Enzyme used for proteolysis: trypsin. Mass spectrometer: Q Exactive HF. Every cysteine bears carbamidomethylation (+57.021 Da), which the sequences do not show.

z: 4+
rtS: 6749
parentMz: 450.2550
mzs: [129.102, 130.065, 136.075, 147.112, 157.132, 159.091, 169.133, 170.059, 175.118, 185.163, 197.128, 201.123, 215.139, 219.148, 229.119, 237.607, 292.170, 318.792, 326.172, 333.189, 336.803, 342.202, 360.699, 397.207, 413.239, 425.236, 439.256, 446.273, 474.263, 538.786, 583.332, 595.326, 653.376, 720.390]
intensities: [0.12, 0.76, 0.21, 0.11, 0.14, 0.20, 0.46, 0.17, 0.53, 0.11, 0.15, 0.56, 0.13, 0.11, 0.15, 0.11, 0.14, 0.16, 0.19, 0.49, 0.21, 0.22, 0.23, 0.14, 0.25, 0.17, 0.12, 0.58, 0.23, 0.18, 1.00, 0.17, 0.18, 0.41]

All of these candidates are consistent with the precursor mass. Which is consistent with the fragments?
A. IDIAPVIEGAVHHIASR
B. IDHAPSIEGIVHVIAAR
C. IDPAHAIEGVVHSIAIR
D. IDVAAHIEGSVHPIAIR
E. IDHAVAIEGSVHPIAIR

A, which is IDIAPVIEGAVHHIASR.

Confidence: 0.99
Assigned peaks: y1 175.118, y3 333.189, y4 446.273, y5 583.332, y5++ 292.170, y6 720.390, y6++ 360.699, y9++ 474.263, y10++ 538.786, y11++ 595.326, b2 229.119, b3 342.202, b4 413.239, a2 201.123, int. PV-CO 169.133, int. PV 197.128, int. DIAP 397.207, int. PVIE 439.256